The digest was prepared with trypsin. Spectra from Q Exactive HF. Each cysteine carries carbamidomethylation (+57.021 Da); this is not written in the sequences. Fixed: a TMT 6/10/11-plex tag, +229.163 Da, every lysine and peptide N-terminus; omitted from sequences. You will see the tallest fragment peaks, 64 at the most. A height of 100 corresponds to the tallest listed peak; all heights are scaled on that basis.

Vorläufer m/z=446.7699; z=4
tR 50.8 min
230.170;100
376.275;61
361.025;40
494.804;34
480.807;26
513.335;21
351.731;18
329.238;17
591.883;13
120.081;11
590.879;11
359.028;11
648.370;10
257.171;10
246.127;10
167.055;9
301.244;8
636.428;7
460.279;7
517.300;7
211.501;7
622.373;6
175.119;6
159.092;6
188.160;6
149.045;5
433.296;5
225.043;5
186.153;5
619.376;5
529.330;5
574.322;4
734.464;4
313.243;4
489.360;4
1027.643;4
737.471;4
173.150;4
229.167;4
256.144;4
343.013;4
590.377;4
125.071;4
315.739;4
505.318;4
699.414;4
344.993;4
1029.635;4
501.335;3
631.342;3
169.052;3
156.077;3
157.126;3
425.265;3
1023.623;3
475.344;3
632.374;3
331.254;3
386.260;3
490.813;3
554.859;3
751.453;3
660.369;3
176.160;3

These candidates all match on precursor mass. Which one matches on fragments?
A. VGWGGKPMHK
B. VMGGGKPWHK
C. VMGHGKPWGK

Select B (VMGGGKPWHK).

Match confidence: almost certain
Peak labels: immonium W 159.092, whole tag 230.170, y2 2+ 257.171, a1 301.244, b1 329.238, y1 376.275, b2 460.279, b6 2+ 494.804, y2 513.335, b3 517.300, int. GGGK 529.330, b4 574.322, b5 631.342, y3 699.414